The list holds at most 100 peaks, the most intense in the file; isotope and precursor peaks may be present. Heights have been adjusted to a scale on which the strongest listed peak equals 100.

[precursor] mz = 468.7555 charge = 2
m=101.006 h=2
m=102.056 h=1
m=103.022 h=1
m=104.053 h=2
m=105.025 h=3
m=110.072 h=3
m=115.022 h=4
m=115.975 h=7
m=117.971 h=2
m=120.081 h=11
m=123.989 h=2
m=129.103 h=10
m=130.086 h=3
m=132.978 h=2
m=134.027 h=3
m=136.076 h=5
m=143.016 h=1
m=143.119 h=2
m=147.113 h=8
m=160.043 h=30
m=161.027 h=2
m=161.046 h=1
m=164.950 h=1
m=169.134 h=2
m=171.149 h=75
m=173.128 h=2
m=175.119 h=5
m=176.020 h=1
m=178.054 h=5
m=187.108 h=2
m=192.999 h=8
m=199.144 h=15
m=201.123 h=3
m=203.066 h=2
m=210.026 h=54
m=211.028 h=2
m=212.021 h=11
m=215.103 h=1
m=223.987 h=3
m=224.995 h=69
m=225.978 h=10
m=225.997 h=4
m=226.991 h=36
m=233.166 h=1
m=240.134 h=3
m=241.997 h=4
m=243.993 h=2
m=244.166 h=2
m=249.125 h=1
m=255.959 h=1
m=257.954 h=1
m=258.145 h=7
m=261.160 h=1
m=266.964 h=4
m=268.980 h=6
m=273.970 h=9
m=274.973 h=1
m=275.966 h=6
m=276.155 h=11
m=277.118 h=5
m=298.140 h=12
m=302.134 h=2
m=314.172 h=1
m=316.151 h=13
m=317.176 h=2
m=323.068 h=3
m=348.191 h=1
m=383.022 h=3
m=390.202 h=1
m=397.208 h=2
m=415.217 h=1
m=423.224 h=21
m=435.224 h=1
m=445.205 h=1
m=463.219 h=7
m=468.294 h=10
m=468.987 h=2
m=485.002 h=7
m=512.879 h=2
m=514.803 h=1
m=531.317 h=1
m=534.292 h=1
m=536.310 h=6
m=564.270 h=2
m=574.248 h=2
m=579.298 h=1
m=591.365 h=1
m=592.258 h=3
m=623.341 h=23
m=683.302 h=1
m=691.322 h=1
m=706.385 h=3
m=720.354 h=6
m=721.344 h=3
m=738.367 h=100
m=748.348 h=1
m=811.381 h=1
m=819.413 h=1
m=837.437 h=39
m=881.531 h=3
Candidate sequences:
1) VVDSLFEK	0.99
Monoisotopic mass: 935.4964 Da; Precursor mass error: +0.1 ppm; Intensity explained: 51%; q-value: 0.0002; Species: Acanthamoeba castellanii; Neutral mass: 935.496 Da; Residues whose order the peaks leave open: none
Matched peaks:
102.056	imm E
120.081	imm F
129.103	y1-H2O
130.086	y1-NH3
147.113	y1
171.149	a2
173.128	SL-CO internal
187.108	VD-CO internal
199.144	b2
201.123	SL internal
203.066	DS internal
215.103	VD internal
233.166	LF-CO internal
249.125	FE-CO internal
258.145	y2-H2O
261.160	LF internal
276.155	y2
277.118	FE internal
298.140	DSL-H2O internal
302.134	VDS internal
314.172	b3
316.151	DSL internal
348.191	SLF internal
390.202	LFE internal
415.217	VDSL internal
423.224	y3
463.219	DSLF internal
536.310	y4
623.341	y5
720.354	y6-H2O
721.344	y6-NH3
738.367	y6
837.437	y7

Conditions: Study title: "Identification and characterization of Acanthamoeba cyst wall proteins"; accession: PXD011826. The analysed material came from Acanthamoeba castellanii str. Neff. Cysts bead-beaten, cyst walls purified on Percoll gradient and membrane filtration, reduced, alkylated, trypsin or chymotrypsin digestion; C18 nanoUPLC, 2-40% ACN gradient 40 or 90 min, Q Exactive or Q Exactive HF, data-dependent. The sample: strain: Neff; material: purified mature cyst walls. The sample was digested using trypsin.